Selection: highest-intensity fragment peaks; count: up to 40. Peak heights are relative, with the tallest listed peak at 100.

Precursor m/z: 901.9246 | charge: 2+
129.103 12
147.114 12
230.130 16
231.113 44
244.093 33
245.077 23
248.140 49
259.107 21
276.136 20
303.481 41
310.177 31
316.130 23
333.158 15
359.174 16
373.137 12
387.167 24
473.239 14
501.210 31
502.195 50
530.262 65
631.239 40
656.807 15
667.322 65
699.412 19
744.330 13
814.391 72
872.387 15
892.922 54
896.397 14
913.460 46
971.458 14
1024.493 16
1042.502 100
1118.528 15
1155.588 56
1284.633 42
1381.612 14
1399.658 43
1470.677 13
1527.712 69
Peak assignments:
147.114 y1
310.177 y2
473.239 y3
530.262 y4
667.322 y5
814.391 y6
913.460 y7
1042.502 y8
1155.588 y9
1284.633 y10
1399.658 y11
1527.712 y13
276.136 b2
333.158 b3
129.103 y1-H2O
1024.493 y8-H2O
259.107 b2-NH3
316.130 b3-NH3
387.167 b4-NH3
501.210 b5-H2O
502.195 b5-NH3
631.239 b6-NH3
744.330 b7-NH3
872.387 b8-H2O
971.458 b9-H2O
1118.528 b10-H2O
656.807 b12-H2O^2+
248.140 a2
892.922 parent-H2O^2+
244.093 int(GAD)
245.077 int(DE)
373.137 int(GADE)
Plausible peptides:
#1 QFGADEIEVFHGYYK, 99%
Elemental formula: C85H115N19O25
Calculated mass: 1801.8312 Da
Explained intensity: 86%
Protein's organism: Drosophila melanogaster
Precursor neutral mass: 1801.835 Da

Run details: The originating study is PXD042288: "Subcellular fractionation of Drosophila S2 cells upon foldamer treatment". Derived from Drosophila melanogaster. Experimental condition: material: cultured cells; medium: Schneider's Drosophila medium; time: 48 h. Enzyme used for proteolysis: trypsin. Data were collected with HCD fragmentation on Q Exactive HF.